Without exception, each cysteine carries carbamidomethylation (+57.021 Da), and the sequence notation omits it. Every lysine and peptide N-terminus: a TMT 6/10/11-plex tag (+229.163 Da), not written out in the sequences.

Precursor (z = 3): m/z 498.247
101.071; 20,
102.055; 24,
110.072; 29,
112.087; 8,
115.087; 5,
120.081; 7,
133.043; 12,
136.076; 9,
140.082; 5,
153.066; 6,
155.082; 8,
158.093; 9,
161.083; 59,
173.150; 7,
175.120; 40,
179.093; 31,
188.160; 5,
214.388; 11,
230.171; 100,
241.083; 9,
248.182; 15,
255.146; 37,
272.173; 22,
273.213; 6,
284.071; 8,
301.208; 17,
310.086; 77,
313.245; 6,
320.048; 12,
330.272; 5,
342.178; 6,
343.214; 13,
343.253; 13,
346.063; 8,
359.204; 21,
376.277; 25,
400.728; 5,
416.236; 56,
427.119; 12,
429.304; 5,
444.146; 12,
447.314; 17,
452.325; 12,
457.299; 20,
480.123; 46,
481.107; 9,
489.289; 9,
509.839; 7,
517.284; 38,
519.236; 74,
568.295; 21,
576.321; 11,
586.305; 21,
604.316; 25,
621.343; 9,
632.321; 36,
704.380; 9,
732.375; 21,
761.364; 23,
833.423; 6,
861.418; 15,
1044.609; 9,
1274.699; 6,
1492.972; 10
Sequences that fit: {"ADTSQEICSPR": 0.99}
Mods: only the fixed ones
Elemental formula: C57[13C]4H102N17[15N]O23S
Monoisotopic mass: 1491.7190 Da
Cleavages seen: 10 of 10
Protein: Nuclear pore complex protein Nup98-Nup96 (NUP98, P52948)
Protein's organism: Homo sapiens
Measured neutral mass: 1491.719 Da
Explained peaks: cleaved tag 230.171, y4 519.236, b2 416.236, y1 175.120, b3 517.284, y2-NH3 255.146, y5 632.321, b4 604.316, E immonium 102.055, y6 761.364, y2 272.173, y3 359.204, b4-H2O 586.305, b5 732.375, Q immonium 101.071, b1 301.208, b6 861.418, C(cam) immonium 133.043, a4 576.321, y1-NH3 158.093, a5 704.380, a3 489.289, R-NH3 immonium 112.087, a1 273.213, a6 833.423, y3-NH3 342.178

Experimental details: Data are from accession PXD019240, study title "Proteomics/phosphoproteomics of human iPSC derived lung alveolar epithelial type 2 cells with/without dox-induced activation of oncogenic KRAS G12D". The analysed material came from Homo sapiens. Experimental condition: strain: iPSC line with NKX2-1 GFP and SFTPC tdTomato reporters; material: iPSC-derived alveolar epithelial type 2 cells; genotype: doxycycline-inducible KRAS G12D in AAVS1; extract: whole proteome; tmt mix: doxycycline vs vehicle. The proteins underwent trypsin digestion. Acquired on Q Exactive HF-X. Peaks come from MaxQuant's processed lists, in which most multiply charged fragments are given as 1+.